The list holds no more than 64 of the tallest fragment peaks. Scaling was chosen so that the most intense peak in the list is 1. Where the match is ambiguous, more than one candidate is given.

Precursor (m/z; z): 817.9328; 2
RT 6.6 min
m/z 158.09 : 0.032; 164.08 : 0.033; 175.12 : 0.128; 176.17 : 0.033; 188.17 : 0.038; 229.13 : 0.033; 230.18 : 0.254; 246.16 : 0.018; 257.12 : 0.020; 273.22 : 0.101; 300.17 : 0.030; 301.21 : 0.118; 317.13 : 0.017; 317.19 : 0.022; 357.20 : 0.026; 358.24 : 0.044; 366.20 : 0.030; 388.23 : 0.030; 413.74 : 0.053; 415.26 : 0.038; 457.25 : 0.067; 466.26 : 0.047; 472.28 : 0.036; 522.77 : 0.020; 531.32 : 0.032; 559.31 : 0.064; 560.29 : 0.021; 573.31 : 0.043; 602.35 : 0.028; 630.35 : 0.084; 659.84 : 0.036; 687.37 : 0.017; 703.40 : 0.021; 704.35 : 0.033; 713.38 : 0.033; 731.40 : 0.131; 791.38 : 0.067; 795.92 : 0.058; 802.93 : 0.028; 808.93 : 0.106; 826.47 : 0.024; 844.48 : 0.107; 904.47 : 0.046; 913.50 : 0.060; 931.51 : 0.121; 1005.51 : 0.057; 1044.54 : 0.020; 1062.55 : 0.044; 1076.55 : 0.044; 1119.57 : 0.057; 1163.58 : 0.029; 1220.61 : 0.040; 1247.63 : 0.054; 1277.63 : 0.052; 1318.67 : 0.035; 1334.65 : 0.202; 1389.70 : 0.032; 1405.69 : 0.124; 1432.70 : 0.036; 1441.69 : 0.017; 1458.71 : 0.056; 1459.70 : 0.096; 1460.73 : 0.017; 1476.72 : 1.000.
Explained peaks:
mz,ion
158.09,y1-NH3
175.12,y1
229.13,y2-NH3
246.16,y2
257.12,GQA internal
300.17,y3-NH3
317.13,MGQ internal
317.19,y3
388.23,y4
415.26,b3
472.28,b4
559.31,b5
573.31,y6
630.35,b6
704.35,y7
713.38,b7-H2O
731.40,b7
791.38,y8
808.93,parent-H2O^2+
826.47,b8-H2O
844.48,b8
904.47,y9
913.50,b9-H2O
931.51,b9
1005.51,y10
1044.54,b10-H2O
1062.55,b10
1076.55,y11
1119.57,b11
1163.58,y12
1220.61,y13
1247.63,b12
1277.63,y14
1318.67,b13
1334.65,y15
1389.70,b14
1460.73,b15
Peptide call: [TMT6plex]-AGGGSATLSMGQAAAR (confidence 0.99)
PTMs: a TMT 6/10/11-plex tag on the N-terminus | Chemical formula: C63[13C]4H116N21[15N]O23S | Precursor error: +6.2 ppm | Matched intensity: 45% | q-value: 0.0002 | Source protein: Malate dehydrogenase (mdh, P61891) | Residues: 218-233

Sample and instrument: The sample derives from Escherichia coli. The study tests how a high-abundance recombinant protein (BSA) interferes with quantification of E. coli host cell proteins in TMT-multiplexed carrier-proteome experiments. It compares MS2 and MS3 (SPS with real-time search) acquisition methods and introduces an interference detection channel to flag co-isolation and co-fragmentation. Experimental condition: strain: DH5-alpha; material: cell lysate digest; medium: LB broth. Proteins were digested with trypsin. The mass spectrometer used was Orbitrap Fusion, with HCD as the fragmentation method.